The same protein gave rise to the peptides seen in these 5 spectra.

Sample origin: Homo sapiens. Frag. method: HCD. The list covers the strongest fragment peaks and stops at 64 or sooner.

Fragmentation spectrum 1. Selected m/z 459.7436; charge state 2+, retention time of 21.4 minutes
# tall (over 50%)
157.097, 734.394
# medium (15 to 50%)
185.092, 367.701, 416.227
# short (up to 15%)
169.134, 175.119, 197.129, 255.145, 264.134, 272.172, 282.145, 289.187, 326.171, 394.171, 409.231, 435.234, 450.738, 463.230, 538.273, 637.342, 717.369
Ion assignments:
175.119 y1 +R
272.172 y2 +P
409.231 y3 +H
538.273 y4 +E
637.342 y5 +V
734.394 y6 +P
367.701 y6++
416.227 y7++ +P
185.092 b2 +SP
282.145 b3 +P
255.145 y2-NH3
717.369 y6-NH3
264.134 b3-H2O
157.097 a2
450.738 precursor-H2O++
169.134 internal-PV-CO
197.129 internal-PV
326.171 internal-PVE
463.230 internal-PVEH
Possible peptides:
* SPPVEHPR | 0.99

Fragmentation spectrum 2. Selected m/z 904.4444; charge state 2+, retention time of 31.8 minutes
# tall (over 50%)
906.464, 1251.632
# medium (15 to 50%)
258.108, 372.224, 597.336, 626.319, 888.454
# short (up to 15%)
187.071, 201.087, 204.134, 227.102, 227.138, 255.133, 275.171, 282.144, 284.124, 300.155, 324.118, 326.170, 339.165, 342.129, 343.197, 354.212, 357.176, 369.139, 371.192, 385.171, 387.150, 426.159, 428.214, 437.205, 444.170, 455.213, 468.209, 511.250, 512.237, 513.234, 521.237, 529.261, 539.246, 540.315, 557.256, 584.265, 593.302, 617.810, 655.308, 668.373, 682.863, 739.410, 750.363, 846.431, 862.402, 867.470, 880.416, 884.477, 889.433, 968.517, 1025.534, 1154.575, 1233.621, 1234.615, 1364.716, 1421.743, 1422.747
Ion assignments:
204.134 y2 +GK
275.171 y3 +A
372.224 y4 +P
540.315 y6 +PA
597.336 y7 +G
668.373 y8 +A
739.410 y9 +A
867.470 y10 +Q
968.517 y11 +T
1025.534 y12 +G
1154.575 y13 +E
1251.632 y14 +P
626.319 y14++
1364.716 y15 +L
682.863 y15++
1421.743 y16 +G
187.071 b2 +GE
258.108 b3 +A
387.150 b4 +E
444.170 b5 +G
557.256 b6 +L
354.212 y4-H2O
1233.621 y14-H2O
1234.615 y14-NH3
617.810 y14-NH3++
369.139 b4-H2O
426.159 b5-H2O
539.246 b6-H2O
529.261 a6
201.087 internal-EA
227.102 internal-PE
282.144 internal-EGL-H2O
284.124 internal-PEG
300.155 internal-EGL
371.192 internal-AEGL
385.171 internal-PEGT
513.234 internal-PEGTQ
584.265 internal-PEGTQA
1422.747 y16 isotope
Possible peptides:
* GEAEGLPEGTQAAGPAPAGK | 0.99

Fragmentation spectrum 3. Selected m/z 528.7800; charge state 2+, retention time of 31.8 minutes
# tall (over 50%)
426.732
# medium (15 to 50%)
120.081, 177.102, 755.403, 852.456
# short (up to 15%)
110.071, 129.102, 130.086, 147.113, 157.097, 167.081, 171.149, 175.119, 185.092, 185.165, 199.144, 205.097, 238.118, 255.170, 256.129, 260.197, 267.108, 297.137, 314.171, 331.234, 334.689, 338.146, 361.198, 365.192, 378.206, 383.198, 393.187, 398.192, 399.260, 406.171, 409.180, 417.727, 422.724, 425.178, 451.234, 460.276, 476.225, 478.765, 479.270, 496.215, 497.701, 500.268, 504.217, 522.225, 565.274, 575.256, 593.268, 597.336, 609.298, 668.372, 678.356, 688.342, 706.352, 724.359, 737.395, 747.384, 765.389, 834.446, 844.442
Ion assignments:
147.113 y1 +K
260.197 y2 +L
331.234 y3 +A
460.276 y4 +E
597.336 y5 +H
668.372 y6 +A
334.689 y6++
755.403 y7 +S
378.206 y7++
852.456 y8 +P
426.732 y8++
500.268 y9++ +F
205.097 b2 +GF
129.102 y1-H2O
130.086 y1-NH3
737.395 y7-H2O
834.446 y8-H2O
417.727 y8-H2O++
177.102 a2
157.097 internal-PS-CO
167.081 internal-PS-H2O
185.092 internal-PS
238.118 internal-PSA-H2O
256.129 internal-PSA
267.108 internal-HE
314.171 internal-EAL
338.146 internal-AHE
393.187 internal-PSAH
409.180 internal-AHEA
425.178 internal-SAHE
593.268 internal-PSAHEA
110.071 H immonium
120.081 F immonium
Possible peptides:
* GFPSAHEALK | 0.99

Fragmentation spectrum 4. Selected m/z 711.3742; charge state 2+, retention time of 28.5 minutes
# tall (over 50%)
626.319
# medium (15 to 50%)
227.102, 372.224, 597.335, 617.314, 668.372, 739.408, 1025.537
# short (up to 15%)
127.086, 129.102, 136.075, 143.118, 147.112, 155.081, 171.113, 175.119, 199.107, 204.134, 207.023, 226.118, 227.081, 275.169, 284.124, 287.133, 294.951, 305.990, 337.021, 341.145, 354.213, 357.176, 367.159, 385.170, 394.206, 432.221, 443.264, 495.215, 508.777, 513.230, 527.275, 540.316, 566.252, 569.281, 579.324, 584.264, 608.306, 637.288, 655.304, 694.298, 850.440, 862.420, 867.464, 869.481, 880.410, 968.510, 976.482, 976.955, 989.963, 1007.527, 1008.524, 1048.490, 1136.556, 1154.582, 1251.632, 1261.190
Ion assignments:
147.112 y1 +K
204.134 y2 +G
275.169 y3 +A
372.224 y4 +P
443.264 y5 +A
540.316 y6 +P
597.335 y7 +G
668.372 y8 +A
739.408 y9 +A
867.464 y10 +Q
968.510 y11 +T
1025.537 y12 +G
1154.582 y13 +E
1251.632 y14 +P
626.319 y14++
171.113 b2 +GL
129.102 y1-H2O
354.213 y4-H2O
850.440 y10-NH3
1007.527 y12-H2O
569.281 y13-NH3++
617.314 y14-H2O++
143.118 a2
127.086 internal-GP-CO
155.081 internal-GP
199.107 internal-PE-CO
226.118 internal-AGP
227.102 internal-PE
284.124 internal-PEG
287.133 internal-GTQ
385.170 internal-PEGT
394.206 internal-PAPAG
513.230 internal-PEGTQ
584.264 internal-PEGTQA
Possible peptides:
* GLPEGTQAAGPAPAGK | 0.99

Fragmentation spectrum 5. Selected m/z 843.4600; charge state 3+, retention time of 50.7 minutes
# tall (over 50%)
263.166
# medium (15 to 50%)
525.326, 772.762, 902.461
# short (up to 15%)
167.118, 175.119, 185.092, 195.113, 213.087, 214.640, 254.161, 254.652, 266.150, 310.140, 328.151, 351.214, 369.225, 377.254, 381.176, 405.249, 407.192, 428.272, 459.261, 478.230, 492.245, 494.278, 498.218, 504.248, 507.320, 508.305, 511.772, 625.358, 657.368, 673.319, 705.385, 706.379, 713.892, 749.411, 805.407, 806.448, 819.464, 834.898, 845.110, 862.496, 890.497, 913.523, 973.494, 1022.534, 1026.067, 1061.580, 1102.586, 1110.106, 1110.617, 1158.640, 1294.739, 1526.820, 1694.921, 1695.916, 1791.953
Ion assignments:
175.119 y1 +R
428.272 y3 +PR
214.640 y3++
525.326 y4 +P
263.166 y4++
1022.534 y9
511.772 y9++
713.892 y13++
749.411 y14++ +A
862.496 y16++ +LL
1026.067 y19++ +PET
1061.580 y20++ +A
1110.106 y21++ +P
1158.640 y22++ +P
772.762 y22+++
213.087 b2 +PD
310.140 b3 +P
407.192 b4 +P
478.230 b5 +A
1102.586 b11
1791.953 b18
254.652 y4-NH3++
705.385 y13-NH3++
185.092 a2
167.118 internal-PP-CO
195.113 internal-PP
254.161 internal-PR
266.150 internal-PPA
328.151 internal-PET
351.214 internal-PPR
381.176 internal-DPPA
405.249 internal-PPPL
492.245 internal-PPAPE
498.218 internal-PSTPD
625.358 internal-PETLLA
1110.617 y21++ isotope
Possible peptides:
* PDPPAPETLLAPPPLPSTPDPPRR | 0.90

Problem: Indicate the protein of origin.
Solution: Proline and serine-rich protein 2 (PROSER2, Q86WR7).

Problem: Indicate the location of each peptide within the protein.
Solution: GEAEGLPEGTQAAGPAPAGK (118-137), GLPEGTQAAGPAPAGK (122-137), PDPPAPETLLAPPPLPSTPDPPRR (150-173), SPPVEHPR (179-186), GFPSAHEALK (344-353).

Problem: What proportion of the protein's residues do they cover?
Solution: Coverage 14% (62/435 residues).